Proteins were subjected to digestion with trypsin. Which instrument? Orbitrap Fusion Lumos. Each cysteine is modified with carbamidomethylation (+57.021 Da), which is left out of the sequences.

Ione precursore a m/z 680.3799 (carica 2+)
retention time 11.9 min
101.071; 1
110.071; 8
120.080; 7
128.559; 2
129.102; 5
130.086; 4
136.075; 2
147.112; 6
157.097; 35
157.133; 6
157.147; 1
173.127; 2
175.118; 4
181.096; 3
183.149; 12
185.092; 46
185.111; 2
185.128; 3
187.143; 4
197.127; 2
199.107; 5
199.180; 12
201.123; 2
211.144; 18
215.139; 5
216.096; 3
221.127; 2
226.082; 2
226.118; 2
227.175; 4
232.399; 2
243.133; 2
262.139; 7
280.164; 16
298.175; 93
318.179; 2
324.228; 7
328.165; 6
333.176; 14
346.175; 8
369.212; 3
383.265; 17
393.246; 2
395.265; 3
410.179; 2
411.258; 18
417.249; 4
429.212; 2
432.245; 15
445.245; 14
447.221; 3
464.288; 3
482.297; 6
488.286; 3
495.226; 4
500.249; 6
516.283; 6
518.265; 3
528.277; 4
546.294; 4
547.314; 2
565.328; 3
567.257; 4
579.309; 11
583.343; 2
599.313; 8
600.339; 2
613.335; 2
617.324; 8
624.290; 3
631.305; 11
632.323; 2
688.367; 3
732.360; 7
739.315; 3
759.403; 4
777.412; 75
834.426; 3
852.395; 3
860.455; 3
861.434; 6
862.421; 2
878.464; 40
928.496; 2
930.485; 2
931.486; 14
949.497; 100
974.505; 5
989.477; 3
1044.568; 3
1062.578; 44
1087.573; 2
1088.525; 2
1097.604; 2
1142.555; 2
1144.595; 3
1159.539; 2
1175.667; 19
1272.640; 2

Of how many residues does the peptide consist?
13 amino acid residues.

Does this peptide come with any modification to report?
No modification to report.

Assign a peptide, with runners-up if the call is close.
SPLIATPTFVADK
Certainty: near certain, 99%

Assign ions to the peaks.
F immonium = 120.08; y1-H2O = 129.10; y1-NH3 = 130.09; y1 = 147.11; a2 = 157.10; int. IA-CO = 157.13; int. TP-H2O = 181.10; int. PL-CO = 183.15; b2 = 185.09; int. IA = 185.13; int. TP = 199.11; int. LI-CO = 199.18; int. PL = 211.14; int. LI = 227.18; y2 = 262.14; b3-H2O = 280.16; b3 = 298.18; int. FVA = 318.18; int. PLI = 324.23; int. PTF-H2O = 328.17; y3 = 333.18; int. PTF = 346.18; a4 = 383.27; b4-H2O = 393.25; int. PLIA = 395.27; b4 = 411.26; y4 = 432.25; int. PTFV = 445.25; int. TPTF = 447.22; b5-H2O = 464.29; b5 = 482.30; int. PTFVA = 516.28; b6-H2O = 565.33; y5 = 579.31; b6 = 583.34; int. PTFVAD = 631.31; y7-H2O = 759.40; y7 = 777.41; y8-H2O = 860.46; y8-NH3 = 861.43; y8 = 878.46; y9-H2O = 931.49; y9 = 949.50; y10-H2O = 1044.57; y10 = 1062.58; y11 = 1175.67

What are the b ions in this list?
b2, b3, b4, b5 and b6.

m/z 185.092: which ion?
m/z 185.092: b2, the first 2 residues (SP), charge 1+.